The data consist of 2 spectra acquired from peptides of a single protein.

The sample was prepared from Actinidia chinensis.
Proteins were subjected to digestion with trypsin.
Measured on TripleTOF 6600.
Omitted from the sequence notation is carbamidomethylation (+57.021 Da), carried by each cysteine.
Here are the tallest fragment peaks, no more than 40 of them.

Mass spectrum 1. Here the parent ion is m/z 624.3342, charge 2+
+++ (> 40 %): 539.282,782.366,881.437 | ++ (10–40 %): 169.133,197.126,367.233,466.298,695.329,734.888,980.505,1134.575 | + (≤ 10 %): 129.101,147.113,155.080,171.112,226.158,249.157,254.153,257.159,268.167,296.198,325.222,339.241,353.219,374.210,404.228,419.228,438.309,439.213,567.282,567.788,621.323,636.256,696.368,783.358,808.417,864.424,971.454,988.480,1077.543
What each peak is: {"147.113": "y1", "439.213": "y3", "567.282": "y4", "695.329": "y6", "782.366": "y7", "881.437": "y8", "980.505": "y9", "1077.543": "y10", "539.282": "y10^2", "1134.575": "y11", "567.788": "y11^2", "171.112": "b2", "268.167": "b3", "367.233": "b4", "466.298": "b5", "129.101": "y1-H2O", "864.424": "y8-NH3", "339.241": "a4", "438.309": "a5", "155.080": "int GP", "296.198": "int PVV", "353.219": "int GPVV"}
Rank 1: LGPVVSAGQYEK
Estimated confidence: 99%
Other candidates: none in contention

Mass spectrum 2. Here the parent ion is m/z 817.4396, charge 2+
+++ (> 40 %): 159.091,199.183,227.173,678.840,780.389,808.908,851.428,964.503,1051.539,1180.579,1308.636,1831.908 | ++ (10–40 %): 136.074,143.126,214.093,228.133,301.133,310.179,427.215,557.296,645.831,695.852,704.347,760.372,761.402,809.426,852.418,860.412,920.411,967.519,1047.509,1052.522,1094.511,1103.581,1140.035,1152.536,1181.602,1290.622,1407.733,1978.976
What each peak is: {"780.389": "y6", "851.428": "y7", "964.503": "y8", "1051.539": "y9", "1180.579": "y10", "1308.636": "y11", "1407.733": "y12", "704.347": "y12^2", "227.173": "b2", "1290.622": "y11-H2O", "645.831": "y11-H2O^2", "695.852": "y12-NH3^2", "199.183": "a2", "228.133": "int VQ"}
Rank 1: LLVQESIATEFLDR
Estimated confidence: 99%
Other candidates: none in contention

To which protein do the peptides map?
Betaine aldehyde dehydrogenase (CEY00_Acc18174, A0A2R6QGS0).

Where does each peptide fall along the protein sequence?
LLVQESIATEFLDR (302-315), LGPVVSAGQYEK (335-346).

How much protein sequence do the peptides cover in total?
Coverage by residue: 26 of 505 (5%).